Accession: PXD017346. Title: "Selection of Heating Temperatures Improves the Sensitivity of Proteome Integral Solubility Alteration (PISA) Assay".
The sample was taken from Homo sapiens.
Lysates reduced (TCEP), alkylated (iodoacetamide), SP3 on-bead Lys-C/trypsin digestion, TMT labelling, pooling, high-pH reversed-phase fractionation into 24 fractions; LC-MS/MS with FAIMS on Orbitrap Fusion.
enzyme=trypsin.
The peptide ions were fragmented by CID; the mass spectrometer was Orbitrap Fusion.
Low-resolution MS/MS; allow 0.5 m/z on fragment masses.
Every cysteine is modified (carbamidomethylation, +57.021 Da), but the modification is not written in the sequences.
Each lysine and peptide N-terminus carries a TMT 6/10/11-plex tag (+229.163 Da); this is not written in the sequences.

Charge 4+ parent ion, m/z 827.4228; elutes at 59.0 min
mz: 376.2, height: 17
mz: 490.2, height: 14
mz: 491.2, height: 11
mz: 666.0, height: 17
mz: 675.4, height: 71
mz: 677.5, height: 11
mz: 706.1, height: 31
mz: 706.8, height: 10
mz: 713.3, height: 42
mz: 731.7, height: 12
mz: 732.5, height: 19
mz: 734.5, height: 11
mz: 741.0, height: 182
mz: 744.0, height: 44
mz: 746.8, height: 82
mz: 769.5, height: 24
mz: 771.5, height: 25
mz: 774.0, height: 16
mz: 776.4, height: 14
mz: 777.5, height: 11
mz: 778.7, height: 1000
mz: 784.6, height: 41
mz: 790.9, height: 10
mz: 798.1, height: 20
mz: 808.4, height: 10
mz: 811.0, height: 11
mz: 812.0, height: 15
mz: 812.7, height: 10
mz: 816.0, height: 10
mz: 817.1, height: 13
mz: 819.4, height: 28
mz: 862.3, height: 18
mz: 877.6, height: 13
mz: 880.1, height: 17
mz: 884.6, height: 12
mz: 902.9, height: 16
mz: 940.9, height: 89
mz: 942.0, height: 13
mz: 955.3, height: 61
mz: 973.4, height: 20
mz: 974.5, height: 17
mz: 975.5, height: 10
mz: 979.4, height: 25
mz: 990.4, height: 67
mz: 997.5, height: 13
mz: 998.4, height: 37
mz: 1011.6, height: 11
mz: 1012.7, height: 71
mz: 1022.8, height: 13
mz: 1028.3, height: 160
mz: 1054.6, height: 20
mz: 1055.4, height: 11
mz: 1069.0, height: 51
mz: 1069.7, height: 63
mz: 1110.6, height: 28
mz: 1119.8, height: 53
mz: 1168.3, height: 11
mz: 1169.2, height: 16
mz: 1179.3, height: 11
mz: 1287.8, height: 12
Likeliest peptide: IQEELEHLNQASEEINQVELQLDEAR
Confidence: 90%
Other candidates: none found
Modified residues: only the fixed ones; Monoisotopic mass: 3305.6578 Da; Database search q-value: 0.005; Stretches of unproven order: I1-E13, I15-V18, E19-R26
Peak identities: 713.3: y6-18 | 778.7: y13^2+ | 940.9: b14^2+ | 955.3: y8-18 | 973.4: y8